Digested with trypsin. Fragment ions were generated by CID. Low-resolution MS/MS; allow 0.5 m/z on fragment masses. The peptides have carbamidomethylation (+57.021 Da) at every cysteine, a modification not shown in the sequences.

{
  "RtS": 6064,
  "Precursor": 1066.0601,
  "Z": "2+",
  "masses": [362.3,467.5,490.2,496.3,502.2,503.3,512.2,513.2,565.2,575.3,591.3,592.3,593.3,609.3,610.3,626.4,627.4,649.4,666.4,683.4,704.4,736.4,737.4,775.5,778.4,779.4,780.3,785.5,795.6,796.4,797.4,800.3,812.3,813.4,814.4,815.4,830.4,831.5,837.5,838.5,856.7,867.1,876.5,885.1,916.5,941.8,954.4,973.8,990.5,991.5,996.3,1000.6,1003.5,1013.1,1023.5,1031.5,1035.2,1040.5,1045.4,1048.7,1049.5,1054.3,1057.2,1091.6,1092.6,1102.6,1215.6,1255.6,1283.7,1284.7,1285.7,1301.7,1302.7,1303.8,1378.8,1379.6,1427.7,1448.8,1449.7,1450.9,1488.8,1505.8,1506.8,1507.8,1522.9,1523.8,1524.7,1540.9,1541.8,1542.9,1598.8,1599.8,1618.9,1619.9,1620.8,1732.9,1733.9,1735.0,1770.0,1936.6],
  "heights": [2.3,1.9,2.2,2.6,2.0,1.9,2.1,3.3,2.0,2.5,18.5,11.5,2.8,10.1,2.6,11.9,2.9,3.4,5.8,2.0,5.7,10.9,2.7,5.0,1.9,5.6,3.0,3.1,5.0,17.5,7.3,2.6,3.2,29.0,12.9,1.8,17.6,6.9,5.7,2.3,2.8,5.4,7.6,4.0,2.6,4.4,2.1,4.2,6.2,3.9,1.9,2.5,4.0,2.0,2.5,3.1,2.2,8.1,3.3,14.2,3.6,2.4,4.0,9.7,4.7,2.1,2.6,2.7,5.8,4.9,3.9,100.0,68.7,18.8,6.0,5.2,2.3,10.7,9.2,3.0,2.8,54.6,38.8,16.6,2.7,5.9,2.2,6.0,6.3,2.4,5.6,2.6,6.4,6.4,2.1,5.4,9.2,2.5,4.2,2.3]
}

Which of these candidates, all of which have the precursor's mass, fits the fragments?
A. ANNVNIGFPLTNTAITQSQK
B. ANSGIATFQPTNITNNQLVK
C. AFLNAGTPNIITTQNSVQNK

Answer: A
Matches among the b and y ions: 25 for A, 1 for B and 2 for C.

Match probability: 0.99
Peak assignments: 362.3: y3, 490.2: y4, 496.3: b5-NH3, 513.2: b5, 591.3: y5, 609.3: b6-NH3, 610.3: b6-NH3 M+1, 626.4: b6, 627.4: b6 M+1, 666.4: b7-NH3, 683.4: b7, 704.4: y6, 775.5: y7, 812.3: b8-H2O, 813.4: b8-NH3, 814.4: b8-NH3 M+1, 830.4: b8, 831.5: b8 M+1, 867.1: y16(2+), 876.5: y8, 916.5: y17(2+), 990.5: y9, 991.5: y9 M+1, 1023.5: b10-NH3, 1040.5: b10, 1057.2: precursor-H2O(2+), 1091.6: y10, 1092.6: y10 M+1, 1255.6: b12, 1283.7: y12-H2O, 1301.7: y12, 1302.7: y12 M+1, 1427.7: b14, 1448.8: y13, 1449.7: y13 M+1, 1488.8: y14-NH3, 1505.8: y14, 1506.8: y14 M+1, 1522.9: b15-H2O, 1523.8: b15-NH3, 1524.7: b15-NH3 M+1, 1540.9: b15, 1541.8: b15 M+1, 1618.9: y15, 1619.9: y15 M+1, 1732.9: y16, 1770.0: b17